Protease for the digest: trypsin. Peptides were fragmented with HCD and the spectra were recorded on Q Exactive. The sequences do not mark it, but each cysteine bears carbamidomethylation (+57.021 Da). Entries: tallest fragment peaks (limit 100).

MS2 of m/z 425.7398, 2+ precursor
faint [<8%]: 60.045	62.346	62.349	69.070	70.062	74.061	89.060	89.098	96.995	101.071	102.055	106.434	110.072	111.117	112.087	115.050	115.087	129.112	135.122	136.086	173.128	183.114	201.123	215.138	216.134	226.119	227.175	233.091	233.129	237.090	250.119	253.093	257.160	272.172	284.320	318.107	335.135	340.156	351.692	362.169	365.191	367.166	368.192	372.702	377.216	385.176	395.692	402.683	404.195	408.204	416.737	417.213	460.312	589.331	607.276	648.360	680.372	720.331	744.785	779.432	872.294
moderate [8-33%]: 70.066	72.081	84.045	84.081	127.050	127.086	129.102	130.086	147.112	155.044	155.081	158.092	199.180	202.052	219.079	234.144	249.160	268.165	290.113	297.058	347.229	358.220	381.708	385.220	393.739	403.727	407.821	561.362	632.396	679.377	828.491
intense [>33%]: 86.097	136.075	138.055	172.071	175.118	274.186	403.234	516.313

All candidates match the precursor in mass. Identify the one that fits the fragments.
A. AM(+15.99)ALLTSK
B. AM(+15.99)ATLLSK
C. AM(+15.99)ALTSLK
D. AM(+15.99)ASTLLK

Answer: B (AM(+15.99)ATLLSK).

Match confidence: 99%
Peaks accounted for:
ion	m/z
y1	147.112
y2	234.144
y3	347.229
y4	460.312
y5	561.362
y6	632.396
y7	779.432
b2	219.079
b3	290.113
y1-H2O	129.102
y1-NH3	130.086
y2-H2O	216.134
y7-NH3 2+	381.708
b2-CH4SO	155.081
b3-CH4SO	226.119
precursor-CH4SO 2+	393.739
precursor-H2O 2+	416.737
immonium S	60.045
immonium T	74.061
immonium K-NH3	84.081
immonium L/I	86.097